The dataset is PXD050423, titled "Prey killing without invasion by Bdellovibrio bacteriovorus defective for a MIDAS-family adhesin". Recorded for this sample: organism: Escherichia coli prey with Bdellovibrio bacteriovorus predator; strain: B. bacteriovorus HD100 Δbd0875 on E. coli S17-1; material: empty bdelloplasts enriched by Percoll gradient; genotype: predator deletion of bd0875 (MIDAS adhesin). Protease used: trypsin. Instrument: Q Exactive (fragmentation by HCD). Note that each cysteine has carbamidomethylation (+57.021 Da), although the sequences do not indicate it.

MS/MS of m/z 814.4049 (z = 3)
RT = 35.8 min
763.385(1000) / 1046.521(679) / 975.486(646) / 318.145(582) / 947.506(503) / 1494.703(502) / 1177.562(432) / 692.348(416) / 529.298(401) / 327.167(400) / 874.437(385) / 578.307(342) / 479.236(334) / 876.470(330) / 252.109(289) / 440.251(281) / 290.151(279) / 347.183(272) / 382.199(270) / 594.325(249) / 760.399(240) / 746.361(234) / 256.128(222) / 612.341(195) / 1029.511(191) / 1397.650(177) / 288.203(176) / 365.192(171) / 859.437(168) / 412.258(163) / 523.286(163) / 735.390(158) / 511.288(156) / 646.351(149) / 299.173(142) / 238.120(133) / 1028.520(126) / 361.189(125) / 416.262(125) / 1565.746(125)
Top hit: HNINVNAIAPGYMATNNTQ[Deamidated]QLR (likely); else HNINVNAIAPGYMATNN[Deamidated]TQQLR (long shot); else HNINVNAIAPGYMATNNTQQ[Deamidated]LR (long shot)
Positional isomers that this scan does not fully resolve.
Precursor neutral mass: 2440.193 Da
Assigned peaks under the best match: y2 = 288.203, y3 = 416.262, y5 = 646.351, y6 = 760.399, y7 = 874.437, y8 = 975.486, y9 = 1046.521, y10 = 1177.562, y12 = 1397.650, y13 = 1494.703, y14 = 1565.746, b2 = 252.109, b3 = 365.192, b4 = 479.236, b5 = 578.307, b6 = 692.348, b7 = 763.385, b7²⁺ = 382.199, b8 = 876.470, b9 = 947.506, y9-H2O = 1028.520, b3-H2O = 347.183, b7-NH3 = 746.361, b8-NH3 = 859.437, a7 = 735.390, internal-NAI = 299.173, internal-PGY = 318.145